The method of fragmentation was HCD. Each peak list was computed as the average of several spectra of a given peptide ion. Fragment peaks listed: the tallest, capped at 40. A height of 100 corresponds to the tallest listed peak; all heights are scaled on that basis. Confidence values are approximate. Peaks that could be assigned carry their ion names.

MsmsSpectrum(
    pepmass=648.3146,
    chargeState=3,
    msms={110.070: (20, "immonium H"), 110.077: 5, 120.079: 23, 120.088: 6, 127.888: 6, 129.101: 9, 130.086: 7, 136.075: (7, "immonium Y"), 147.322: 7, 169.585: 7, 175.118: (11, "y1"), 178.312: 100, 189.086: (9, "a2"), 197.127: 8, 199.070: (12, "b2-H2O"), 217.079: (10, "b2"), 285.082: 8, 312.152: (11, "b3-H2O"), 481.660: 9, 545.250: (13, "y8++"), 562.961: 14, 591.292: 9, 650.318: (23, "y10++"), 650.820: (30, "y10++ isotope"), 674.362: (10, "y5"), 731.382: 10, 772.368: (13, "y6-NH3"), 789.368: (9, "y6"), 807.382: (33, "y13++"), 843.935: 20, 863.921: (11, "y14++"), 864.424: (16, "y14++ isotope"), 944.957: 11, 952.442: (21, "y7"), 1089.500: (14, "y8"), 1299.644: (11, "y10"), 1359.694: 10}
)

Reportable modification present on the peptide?
No, there is none to report.

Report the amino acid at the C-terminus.
Arginine, R.

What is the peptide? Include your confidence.
DTIANEPLHYDWEALR, 99%

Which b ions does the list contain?
b2.